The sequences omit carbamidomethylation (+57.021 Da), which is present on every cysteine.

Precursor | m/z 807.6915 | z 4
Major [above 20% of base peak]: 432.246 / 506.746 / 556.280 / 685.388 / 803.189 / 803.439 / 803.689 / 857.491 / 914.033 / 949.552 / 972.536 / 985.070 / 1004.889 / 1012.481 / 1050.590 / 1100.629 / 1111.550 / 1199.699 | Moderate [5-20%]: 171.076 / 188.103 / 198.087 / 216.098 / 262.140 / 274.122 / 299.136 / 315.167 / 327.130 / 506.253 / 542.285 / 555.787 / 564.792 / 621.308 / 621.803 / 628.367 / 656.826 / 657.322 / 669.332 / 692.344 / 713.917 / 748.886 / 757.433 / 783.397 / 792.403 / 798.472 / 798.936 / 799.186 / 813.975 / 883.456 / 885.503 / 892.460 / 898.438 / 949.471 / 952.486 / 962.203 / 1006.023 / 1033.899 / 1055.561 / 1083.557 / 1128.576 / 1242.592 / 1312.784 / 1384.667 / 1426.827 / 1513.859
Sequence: QSGASVRTQNVMAALSISNIVKSSLGPVGLDK
Match probability: 99%
Formula: C137H239N41O46S
Theoretical neutral mass: 3226.7344 Da
Mass error: +0.8 ppm
Intensity explained: 94%
Bonds covered: 21 of 31
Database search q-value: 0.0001
From protein: T-complex protein 1 subunit alpha (CCT1, P12613)
Species: Drosophila melanogaster
Peak identities:
803.439 p-17(4+)
803.689 p-17(4+) 13C
803.189 p-18(4+)
972.536 y10
1012.481 b10-17
857.491 y17(2+)
985.070 y20(2+)
1100.629 y11
1199.699 y12
556.280 b11-17(2+)
1111.550 b11-17
1050.590 y21(2+)
685.388 y7
914.033 y18(2+)
949.552 y19(2+)
506.746 b10-17(2+)
432.246 y4
1004.889 y30(3+)
757.433 y15(2+)
1513.859 y15
692.344 b14-18(2+)
628.367 y6
885.503 y9
555.787 b11-18(2+)
1033.899 y31(3+)
898.438 b9-17
792.403 b16-18(2+)
506.253 b10-18(2+)
798.472 y8
262.140 y2
813.975 y16(2+)
657.322 b13-17(2+)
656.826 b13-18(2+)
216.098 b2
748.886 b15-18(2+)
962.203 y28(3+)
621.803 b12-17(2+)
1242.592 b12-17
327.130 b4-17
1006.023 b20-18(2+)
1384.667 b14-17
1426.827 y14
188.103 a2
621.308 b12-18(2+)
1312.784 y13
274.122 internal MAA
1055.561 b21-18(2+)
564.792 b11(2+)
669.332 b7-17
198.087 b2-18
315.167 internal ISN
1128.576 b11
713.917 y14(2+)
892.460 b18-18(2+)

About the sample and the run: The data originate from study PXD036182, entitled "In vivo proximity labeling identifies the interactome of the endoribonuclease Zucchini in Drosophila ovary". This one is from Drosophila melanogaster. Recorded for this sample: material: ovary; genotype: transgenic Zucchini-TurboID; treatment: bait: Zucchini-TurboID; extract: streptavidin-enriched biotinylated peptides. Peptides were produced with trypsin as the protease. Instrument: Orbitrap Eclipse (fragmentation by HCD).